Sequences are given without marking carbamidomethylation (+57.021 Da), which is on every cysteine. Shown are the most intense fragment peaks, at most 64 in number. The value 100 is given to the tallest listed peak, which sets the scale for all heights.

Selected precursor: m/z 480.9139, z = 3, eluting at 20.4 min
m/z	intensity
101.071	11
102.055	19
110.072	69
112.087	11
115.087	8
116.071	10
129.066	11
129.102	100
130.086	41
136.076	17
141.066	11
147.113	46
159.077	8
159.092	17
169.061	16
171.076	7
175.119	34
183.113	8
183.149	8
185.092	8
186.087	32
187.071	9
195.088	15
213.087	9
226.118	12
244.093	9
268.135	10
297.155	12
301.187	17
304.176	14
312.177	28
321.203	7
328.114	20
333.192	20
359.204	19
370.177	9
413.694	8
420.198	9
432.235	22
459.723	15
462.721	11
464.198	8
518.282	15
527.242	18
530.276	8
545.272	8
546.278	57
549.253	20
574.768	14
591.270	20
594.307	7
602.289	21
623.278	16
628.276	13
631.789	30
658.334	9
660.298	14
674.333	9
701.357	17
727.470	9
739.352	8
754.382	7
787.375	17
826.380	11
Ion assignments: 101.071 is imm Q; 102.055 is a1; 110.072 is imm H; 112.087 is imm R-NH3; 129.102 is y1-H2O; 130.086 is y1-NH3; 147.113 is y1; 462.721 is b7²⁺; 527.242 is b8²⁺; 530.276 is b4; 591.270 is b9²⁺; 658.334 is b5; 787.375 is b6
Likeliest peptide: ERIMQEHEQIK
ID confidence: 99%
Bond coverage: 7 of 10
From protein: Eukaryotic translation initiation factor 3 subunit A (EIF3A, A0A671XTV4)

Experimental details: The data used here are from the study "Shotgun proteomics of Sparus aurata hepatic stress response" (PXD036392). Sample source (organism): Sparus aurata. Sample conditions: material: liver; trial: overcrowding; time: 54 days. Proteolysis was carried out with trypsin. Spectrometer: Q Exactive.